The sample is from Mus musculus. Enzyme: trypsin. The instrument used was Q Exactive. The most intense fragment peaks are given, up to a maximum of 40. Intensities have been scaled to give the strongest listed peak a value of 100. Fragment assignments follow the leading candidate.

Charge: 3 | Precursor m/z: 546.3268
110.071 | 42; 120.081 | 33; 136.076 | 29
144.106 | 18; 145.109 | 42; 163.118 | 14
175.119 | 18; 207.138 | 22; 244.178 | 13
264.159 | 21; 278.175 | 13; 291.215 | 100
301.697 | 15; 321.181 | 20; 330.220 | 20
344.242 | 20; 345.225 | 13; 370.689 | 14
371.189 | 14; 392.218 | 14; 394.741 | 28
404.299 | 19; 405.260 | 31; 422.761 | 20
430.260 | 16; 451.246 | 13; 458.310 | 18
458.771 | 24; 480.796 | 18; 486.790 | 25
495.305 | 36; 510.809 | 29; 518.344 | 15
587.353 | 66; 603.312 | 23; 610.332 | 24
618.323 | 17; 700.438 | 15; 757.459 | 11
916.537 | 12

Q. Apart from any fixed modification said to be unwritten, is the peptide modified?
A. Yes. What should be reported: an iTRAQ 4-plex tag on the N-terminus, an iTRAQ 4-plex tag on K1 and an iTRAQ 4-plex tag on K10.

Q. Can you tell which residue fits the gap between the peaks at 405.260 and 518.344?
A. The observed gap, 113.084, agrees with the residue mass of leucine or isoleucine (L/I), 113.084.

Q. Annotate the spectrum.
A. 291.215 y1 | 405.260 y2 | 518.344 y3 | 301.697 b3^2+ | 422.761 b5^2+ | 486.790 b6^2+ | 120.081 imm F | 145.109 intact tag

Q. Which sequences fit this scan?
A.
#1 [+144.1021]-K[+144.1021]QGLEQFINK[+144.1021] - 99%